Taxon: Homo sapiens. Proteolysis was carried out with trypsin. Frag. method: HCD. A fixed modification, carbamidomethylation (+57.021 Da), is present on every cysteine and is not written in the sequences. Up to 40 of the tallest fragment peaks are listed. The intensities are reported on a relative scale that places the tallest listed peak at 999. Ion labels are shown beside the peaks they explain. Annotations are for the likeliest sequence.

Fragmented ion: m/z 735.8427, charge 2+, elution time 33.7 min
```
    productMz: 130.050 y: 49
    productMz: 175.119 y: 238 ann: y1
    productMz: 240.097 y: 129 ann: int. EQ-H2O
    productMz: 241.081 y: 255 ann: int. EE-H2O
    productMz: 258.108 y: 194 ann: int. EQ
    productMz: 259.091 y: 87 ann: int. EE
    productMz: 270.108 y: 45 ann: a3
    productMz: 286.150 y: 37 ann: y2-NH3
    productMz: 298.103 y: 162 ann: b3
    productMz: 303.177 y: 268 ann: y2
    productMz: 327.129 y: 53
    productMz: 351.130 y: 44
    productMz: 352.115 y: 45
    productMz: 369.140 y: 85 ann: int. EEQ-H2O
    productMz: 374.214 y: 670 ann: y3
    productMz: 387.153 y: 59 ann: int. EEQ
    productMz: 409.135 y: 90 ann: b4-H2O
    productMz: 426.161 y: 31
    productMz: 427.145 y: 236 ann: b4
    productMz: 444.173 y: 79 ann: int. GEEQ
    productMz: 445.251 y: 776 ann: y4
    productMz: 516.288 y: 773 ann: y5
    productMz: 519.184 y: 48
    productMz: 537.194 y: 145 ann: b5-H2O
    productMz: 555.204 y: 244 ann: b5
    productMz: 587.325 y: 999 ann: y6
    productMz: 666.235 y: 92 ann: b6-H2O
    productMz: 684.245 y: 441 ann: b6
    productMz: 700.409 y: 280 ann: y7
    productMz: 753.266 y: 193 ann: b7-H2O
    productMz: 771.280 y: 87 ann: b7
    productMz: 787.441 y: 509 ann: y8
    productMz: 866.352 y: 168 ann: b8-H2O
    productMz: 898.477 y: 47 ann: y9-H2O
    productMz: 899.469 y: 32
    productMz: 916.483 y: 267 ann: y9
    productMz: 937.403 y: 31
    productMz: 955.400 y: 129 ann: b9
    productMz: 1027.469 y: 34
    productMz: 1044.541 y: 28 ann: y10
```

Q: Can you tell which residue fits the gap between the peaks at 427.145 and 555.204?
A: Difference 128.059, in line with glutamine (Q) (residue mass 128.059).

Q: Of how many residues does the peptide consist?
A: It has 14 residues.

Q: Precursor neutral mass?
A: Evaluating 2 × (m/z − 1.00728) gives 1469.671 Da.

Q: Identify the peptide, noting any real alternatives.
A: (-17.03)-QGEEQESLAAAAQR 99%

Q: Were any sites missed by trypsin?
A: Missed cleavages: none.

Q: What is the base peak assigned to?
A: m/z 587.325 represents y6, namely the last 6 residues (AAAAQR), charge 1+.